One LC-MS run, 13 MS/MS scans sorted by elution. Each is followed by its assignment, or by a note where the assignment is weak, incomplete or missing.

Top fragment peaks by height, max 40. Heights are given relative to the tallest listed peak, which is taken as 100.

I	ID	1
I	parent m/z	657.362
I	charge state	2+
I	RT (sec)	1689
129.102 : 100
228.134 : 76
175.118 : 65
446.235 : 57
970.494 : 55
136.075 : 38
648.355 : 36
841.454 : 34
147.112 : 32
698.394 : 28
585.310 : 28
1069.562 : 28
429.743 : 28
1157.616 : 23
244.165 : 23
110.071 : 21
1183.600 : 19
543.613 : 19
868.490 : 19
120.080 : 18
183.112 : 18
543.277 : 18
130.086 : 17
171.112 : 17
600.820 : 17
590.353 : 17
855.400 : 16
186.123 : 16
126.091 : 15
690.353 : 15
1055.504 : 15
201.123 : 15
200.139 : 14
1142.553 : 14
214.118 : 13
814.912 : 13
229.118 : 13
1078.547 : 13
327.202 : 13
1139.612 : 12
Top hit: LNVEE(me)IRPSSR
Est. probability: 85%
Annotation: y1 = 175.118 | internal NV-CO = 186.123 | a2 = 200.139 | internal VE-CO = 201.123 | internal NV = 214.118 | b2 = 228.134 | internal VE = 229.118 | b3 = 327.202 | y7^2+ = 429.743 | y4 = 446.235 | y5-NH3 = 585.310 | y10^2+ = 600.820 | prec-H2O^2+ = 648.355 | y6-NH3 = 698.394 | y7-NH3 = 841.454 | b7 = 868.490 | y8-NH3 = 970.494 | y9-NH3 = 1069.562 | b10 = 1139.612 | y10-NH3 = 1183.600

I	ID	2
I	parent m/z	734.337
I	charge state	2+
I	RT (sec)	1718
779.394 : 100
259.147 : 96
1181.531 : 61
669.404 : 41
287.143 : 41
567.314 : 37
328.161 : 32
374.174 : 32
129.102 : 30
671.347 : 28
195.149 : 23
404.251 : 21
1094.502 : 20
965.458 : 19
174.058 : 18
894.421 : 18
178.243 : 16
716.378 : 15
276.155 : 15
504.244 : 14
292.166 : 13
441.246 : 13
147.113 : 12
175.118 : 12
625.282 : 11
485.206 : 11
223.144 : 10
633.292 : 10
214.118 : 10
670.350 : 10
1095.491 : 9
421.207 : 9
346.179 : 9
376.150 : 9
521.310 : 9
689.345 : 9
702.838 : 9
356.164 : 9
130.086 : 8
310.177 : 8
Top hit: (+26)-M(ox)LSEADPDYKEK
Est. probability: 90%
Annotation: y1-H2O = 129.102 | y1-NH3 = 130.086 | y1 = 147.113 | b1 = 174.058 | b2-CH4SO = 223.144 | a2 = 259.147 | y2 = 276.155 | b2 = 287.143 | internal YK = 292.166 | b3-CH4SO = 310.177 | a3 = 346.179 | b3-H2O = 356.164 | b3 = 374.174 | internal PDY = 376.150 | y3 = 404.251 | internal YKE = 421.207 | b4-H2O = 485.206 | internal PDYK = 504.244 | y4 = 567.314 | b6-CH4SO = 625.282 | internal PDYKE = 633.292 | y6 = 779.394 | y7 = 894.421 | y8 = 965.458 | y9 = 1094.502 | y10 = 1181.531

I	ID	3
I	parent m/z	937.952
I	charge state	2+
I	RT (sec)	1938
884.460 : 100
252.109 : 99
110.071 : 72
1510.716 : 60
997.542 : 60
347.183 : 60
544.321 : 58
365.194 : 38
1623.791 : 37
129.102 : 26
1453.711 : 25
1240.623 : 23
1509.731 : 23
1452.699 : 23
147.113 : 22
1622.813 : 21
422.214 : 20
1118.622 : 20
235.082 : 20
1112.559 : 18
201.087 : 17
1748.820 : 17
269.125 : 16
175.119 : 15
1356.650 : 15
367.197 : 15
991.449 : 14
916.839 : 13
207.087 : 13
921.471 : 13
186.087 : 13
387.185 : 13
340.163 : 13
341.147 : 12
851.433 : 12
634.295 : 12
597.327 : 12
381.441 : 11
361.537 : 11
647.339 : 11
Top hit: HNIGPDQ(deam)DIPAGDVGVGGR
Est. probability: 95%
Annotation: Imm-H = 110.071 | y1 = 175.119 | b2-NH3 = 235.082 | b2 = 252.109 | internal PAGD = 341.147 | b3-H2O = 347.183 | b3 = 365.194 | b4 = 422.214 | y6 = 544.321 | b6 = 634.295 | y10 = 884.460 | b9 = 991.449 | y11 = 997.542 | y14 = 1356.650 | y16 = 1510.716 | y17 = 1623.791

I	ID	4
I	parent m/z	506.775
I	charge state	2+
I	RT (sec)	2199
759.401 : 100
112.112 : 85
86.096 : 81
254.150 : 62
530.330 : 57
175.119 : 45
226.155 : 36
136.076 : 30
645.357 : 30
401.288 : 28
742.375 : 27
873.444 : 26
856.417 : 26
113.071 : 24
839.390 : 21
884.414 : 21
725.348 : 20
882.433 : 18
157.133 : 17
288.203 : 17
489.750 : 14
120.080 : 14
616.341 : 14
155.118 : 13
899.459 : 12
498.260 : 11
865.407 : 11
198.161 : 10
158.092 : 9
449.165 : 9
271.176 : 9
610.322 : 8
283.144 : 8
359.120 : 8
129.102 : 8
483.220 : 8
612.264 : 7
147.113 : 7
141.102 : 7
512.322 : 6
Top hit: (+26)-INNDELLR
Est. probability: 85%
Annotation: Imm-L/I = 86.096 | a1 = 112.112 | y1-NH3 = 158.092 | y1 = 175.119 | a2 = 226.155 | b2 = 254.150 | y2-NH3 = 271.176 | y2 = 288.203 | internal NDE = 359.120 | y3 = 401.288 | b4 = 483.220 | prec-NH3^2+ = 498.260 | y4-H2O = 512.322 | y4 = 530.330 | b5 = 612.264 | y5 = 645.357 | b6 = 725.348 | y6-NH3 = 742.375 | y6 = 759.401 | y7-NH3 = 856.417 | y7 = 873.444

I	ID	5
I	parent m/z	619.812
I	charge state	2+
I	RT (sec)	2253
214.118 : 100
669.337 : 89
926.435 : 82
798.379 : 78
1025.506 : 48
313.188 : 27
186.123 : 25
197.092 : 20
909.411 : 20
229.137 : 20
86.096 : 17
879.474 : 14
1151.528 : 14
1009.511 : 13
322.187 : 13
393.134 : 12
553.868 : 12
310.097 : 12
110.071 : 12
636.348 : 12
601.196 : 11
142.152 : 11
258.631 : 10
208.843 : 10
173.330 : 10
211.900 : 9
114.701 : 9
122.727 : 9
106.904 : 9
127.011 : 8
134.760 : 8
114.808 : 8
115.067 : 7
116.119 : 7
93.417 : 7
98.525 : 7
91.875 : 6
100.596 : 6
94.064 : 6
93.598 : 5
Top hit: no reliable match

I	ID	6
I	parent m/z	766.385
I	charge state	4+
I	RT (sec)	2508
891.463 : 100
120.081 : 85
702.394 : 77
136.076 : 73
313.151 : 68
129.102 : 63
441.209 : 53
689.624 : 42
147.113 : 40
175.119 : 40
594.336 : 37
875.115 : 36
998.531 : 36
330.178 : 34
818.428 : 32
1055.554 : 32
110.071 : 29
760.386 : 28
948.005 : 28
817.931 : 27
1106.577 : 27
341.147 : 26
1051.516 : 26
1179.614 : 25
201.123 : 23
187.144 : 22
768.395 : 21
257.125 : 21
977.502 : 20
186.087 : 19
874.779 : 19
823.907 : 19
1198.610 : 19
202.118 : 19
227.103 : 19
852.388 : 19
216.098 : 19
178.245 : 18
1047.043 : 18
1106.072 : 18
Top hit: (+26)-TGQQPENATNTIFVQDIKDVQDKYQR
Est. probability: 85%
Annotation: Imm-F = 120.081 | Imm-Y = 136.076 | y1 = 175.119 | internal GQ = 186.087 | internal TN = 216.098 | internal PE = 227.103 | internal QQ = 257.125 | b3 = 313.151 | internal PEN = 341.147 | b4 = 441.209 | y4 = 594.336 | y12^2+ = 768.395 | y13^2+ = 817.931 | y13^2+ isotope = 818.428 | b8 = 852.388 | y22^3+ = 874.779 | y22^3+ isotope = 875.115 | y14^2+ = 891.463 | y15^2+ = 948.005 | y16^2+ = 998.531 | y17-NH3^2+ = 1047.043 | y8 = 1051.516 | y17^2+ = 1055.554 | y18^2+ = 1106.072 | y18^2+ isotope = 1106.577 | y9 = 1179.614 | y20^2+ = 1198.610

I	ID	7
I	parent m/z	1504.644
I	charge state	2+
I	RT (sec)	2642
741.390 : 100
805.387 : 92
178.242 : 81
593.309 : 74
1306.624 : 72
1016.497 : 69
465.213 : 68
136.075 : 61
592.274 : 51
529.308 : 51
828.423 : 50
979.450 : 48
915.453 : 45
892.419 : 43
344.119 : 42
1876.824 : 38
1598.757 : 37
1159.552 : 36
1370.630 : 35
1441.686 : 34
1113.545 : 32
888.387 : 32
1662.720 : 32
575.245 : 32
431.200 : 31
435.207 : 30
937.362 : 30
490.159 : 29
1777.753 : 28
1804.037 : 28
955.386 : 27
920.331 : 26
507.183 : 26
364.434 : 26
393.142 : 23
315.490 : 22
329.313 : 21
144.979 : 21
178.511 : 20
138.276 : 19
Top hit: INDGGYYDGLYDEYFE(me)TSSPDKGM(ox)NK
Est. probability: 35%
Annotation: Imm-Y = 136.075 | internal NDGG = 344.119 | internal DGGY = 393.142 | y4 = 465.213 | y5-CH4SO = 529.308 | y5 = 593.309 | y7-CH4SO = 741.390 | y7 = 805.387 | y8-CH4SO = 828.423 | y8 = 892.419 | y9-CH4SO = 915.453 | b9-H2O = 937.362 | b9 = 955.386 | y9 = 979.450 | y10-CH4SO = 1016.497 | y11-CH4SO = 1159.552 | y12-CH4SO = 1306.624 | y12 = 1370.630 | y14 = 1662.720 | y15 = 1777.753 | y16-CH4SO = 1876.824

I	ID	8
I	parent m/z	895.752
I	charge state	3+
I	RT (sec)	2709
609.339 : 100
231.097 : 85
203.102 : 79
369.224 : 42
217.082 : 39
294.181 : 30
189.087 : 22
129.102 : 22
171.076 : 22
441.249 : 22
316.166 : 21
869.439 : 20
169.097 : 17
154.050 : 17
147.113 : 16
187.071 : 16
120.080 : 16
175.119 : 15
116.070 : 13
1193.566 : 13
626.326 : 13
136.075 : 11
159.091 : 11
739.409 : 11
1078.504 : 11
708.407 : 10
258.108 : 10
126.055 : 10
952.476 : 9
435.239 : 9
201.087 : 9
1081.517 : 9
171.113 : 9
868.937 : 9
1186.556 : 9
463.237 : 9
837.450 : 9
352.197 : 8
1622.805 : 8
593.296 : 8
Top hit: SE(me)LGEGEANVTLDM(ox)KEDEVPAFFK
Est. probability: 15%
Also possible: SELGE(me)GEANVTLDM(ox)KEDEVPAFFK, probability 15%
Too few site-determining ions to place the modification firmly.
Annotation, assuming the first: Imm-F = 120.080 | y1-H2O = 129.102 | y1 = 147.113 | internal PA = 169.097 | internal LG = 171.113 | internal GE = 187.071 | internal EA = 201.087 | a2 = 203.102 | b2 = 231.097 | internal GEA = 258.108 | y2 = 294.181 | internal PAF = 316.166 | y3 = 441.249 | internal PAFF = 463.237 | y5 = 609.339 | y6 = 708.407 | y7 = 837.450 | y8 = 952.476 | y19^2+ = 1078.504 | y9 = 1081.517

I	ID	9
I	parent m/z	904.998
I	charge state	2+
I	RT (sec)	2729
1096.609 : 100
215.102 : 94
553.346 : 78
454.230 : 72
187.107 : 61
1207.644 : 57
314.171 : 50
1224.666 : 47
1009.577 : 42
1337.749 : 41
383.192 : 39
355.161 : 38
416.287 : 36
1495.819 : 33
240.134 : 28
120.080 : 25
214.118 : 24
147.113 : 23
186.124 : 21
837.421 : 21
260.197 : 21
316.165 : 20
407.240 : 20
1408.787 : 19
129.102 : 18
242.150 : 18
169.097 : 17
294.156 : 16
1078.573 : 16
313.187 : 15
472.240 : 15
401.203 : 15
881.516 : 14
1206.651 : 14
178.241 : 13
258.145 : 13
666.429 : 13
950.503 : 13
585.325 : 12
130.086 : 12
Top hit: N(deam)VVSALQSGANTIHGVLK
Est. probability: 98%
Annotation: y1-H2O = 129.102 | y1-NH3 = 130.086 | y1 = 147.113 | a2 = 187.107 | b2 = 215.102 | internal VSA-H2O = 240.134 | internal LQ = 242.150 | internal VSA = 258.145 | y2 = 260.197 | internal HGV = 294.156 | internal ALQ = 313.187 | b3 = 314.171 | b4-H2O = 383.192 | b4 = 401.203 | internal IHGV = 407.240 | y4 = 416.287 | b5-H2O = 454.230 | b5 = 472.240 | y5 = 553.346 | b6 = 585.325 | y6 = 666.429 | y8 = 881.516 | y10 = 1009.577 | y11 = 1096.609 | y12-H2O = 1206.651 | y12-NH3 = 1207.644 | y12 = 1224.666 | y13 = 1337.749 | y14 = 1408.787 | y15 = 1495.819

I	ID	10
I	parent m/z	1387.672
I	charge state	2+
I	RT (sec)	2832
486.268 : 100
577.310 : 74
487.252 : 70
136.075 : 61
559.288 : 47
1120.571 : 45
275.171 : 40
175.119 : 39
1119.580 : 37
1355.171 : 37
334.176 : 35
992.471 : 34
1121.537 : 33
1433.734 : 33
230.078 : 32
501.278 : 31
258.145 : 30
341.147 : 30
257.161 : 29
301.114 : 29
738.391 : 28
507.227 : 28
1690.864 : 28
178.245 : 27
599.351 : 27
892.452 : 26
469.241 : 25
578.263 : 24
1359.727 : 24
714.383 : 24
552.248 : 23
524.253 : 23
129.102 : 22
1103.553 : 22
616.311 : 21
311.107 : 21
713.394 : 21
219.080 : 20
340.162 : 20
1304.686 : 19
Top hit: GLYM(ox)AAGAAFDSGIEAIKYDN(deam)LPNQK
Est. probability: 60%
Also possible: GLYM(ox)AAGAAFDSGIEAIKYDNLPN(deam)QK, probability 25%
Too few site-determining ions to place the modification firmly.
Annotation, assuming the first: y1-H2O = 129.102 | Imm-Y = 136.075 | internal M(ox)A = 219.080 | y2-H2O = 257.161 | y2-NH3 = 258.145 | y2 = 275.171 | internal YM(ox) = 311.107 | b3 = 334.176 | internal PNQ = 340.162 | y4-NH3 = 469.241 | y4 = 486.268 | a5 = 524.253 | b5 = 552.248 | b6-CH4SO = 559.288 | y5 = 599.351 | b7-CH4SO = 616.311 | y6 = 714.383 | y8 = 992.471 | y9 = 1120.571 | y11 = 1304.686 | y12 = 1433.734 | y15 = 1690.864

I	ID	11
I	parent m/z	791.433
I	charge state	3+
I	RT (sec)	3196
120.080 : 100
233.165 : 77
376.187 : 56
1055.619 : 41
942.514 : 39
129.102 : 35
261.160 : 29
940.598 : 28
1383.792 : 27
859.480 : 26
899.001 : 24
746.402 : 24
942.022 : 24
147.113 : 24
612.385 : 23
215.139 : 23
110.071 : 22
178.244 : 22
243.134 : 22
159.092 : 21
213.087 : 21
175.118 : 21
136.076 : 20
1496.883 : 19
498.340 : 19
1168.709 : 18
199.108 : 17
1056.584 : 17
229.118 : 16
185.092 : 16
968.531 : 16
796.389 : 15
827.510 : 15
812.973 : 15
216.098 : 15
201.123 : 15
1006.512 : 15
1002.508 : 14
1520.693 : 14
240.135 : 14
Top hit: FLDLSGN(deam)QLTNIDLSKNPLLR
Est. probability: 90%
Also possible: FLDLSGNQ(deam)LTNIDLSKNPLLR, probability 5%
Too few site-determining ions to place the modification firmly.
Annotation, assuming the first: Imm-F = 120.080 | y1 = 175.118 | internal LS = 201.123 | internal LT = 215.139 | internal TN = 216.098 | internal LD = 229.118 | a2 = 233.165 | b2 = 261.160 | b3 = 376.187 | y4 = 498.340 | y5 = 612.385 | y14^2+ = 812.973 | y7 = 827.510 | y16^2+ = 899.001 | y8 = 940.598 | y17^2+ = 942.514 | y9 = 1055.619 | y19^2+ = 1056.584 | y10 = 1168.709 | y12 = 1383.792 | y13 = 1496.883

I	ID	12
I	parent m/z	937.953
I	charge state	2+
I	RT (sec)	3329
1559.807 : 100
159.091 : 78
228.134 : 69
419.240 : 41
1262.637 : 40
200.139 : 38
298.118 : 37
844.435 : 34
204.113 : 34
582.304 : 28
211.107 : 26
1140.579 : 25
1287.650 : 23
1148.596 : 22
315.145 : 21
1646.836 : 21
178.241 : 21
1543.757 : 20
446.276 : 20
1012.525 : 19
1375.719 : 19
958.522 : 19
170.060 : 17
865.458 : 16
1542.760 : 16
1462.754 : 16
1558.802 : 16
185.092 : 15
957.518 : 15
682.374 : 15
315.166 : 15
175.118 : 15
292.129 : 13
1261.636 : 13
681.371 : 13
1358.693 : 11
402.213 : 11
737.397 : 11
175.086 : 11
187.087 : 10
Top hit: WQW(ox)AFGAFGAYQWLK
Est. probability: 75%
Annotation: Imm-W = 159.091 | internal GAY = 292.129 | b2-NH3 = 298.118 | b2 = 315.145 | y3 = 446.276 | y5 = 737.397 | y7 = 865.458 | y8 = 1012.525 | y10 = 1140.579 | y11 = 1287.650 | y12 = 1358.693

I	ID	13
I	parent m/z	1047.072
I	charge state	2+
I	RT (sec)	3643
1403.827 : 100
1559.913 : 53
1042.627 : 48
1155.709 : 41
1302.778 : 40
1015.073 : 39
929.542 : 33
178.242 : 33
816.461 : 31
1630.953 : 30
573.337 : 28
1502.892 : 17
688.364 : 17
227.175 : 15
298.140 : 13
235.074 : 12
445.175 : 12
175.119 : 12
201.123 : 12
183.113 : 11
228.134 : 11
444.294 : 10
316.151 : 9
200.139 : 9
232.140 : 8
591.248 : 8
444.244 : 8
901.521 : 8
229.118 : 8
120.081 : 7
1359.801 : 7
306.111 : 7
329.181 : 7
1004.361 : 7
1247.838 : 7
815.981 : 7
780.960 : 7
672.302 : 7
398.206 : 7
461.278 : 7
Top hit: N(deam)LSM(ox)AGVTFIIIKDEVLGR
Est. probability: 95%
Annotation: Imm-F = 120.081 | y1 = 175.119 | a2 = 201.123 | internal II = 227.175 | internal AGV = 228.134 | b2 = 229.118 | y2 = 232.140 | internal SM(ox) = 235.074 | b3-H2O = 298.140 | internal SM(ox)A = 306.111 | b3 = 316.151 | internal AGVT = 329.181 | y4 = 444.294 | b4-H2O = 445.175 | internal VTFI = 461.278 | y5 = 573.337 | b6 = 591.248 | b7-H2O = 672.302 | y6 = 688.364 | y15^2+ = 815.981 | y7 = 816.461 | y8 = 929.542 | prec-CH4SO^2+ = 1015.073 | y9 = 1042.627 | y10 = 1155.709 | y11 = 1302.778 | y12 = 1403.827 | y13 = 1502.892 | y14 = 1559.913 | y15 = 1630.953

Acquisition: Sample origin: Prevotella intermedia ATCC 25611 = DSM 20706. Sample conditions: strain: ATCC 25611; medium: brain-heart infusion and tryptic soy broth with hemin, vitamin K and cysteine; time: 24 h growth. Proteolysis: trypsin. Measurements were performed with Orbitrap Fusion Lumos as the instrument.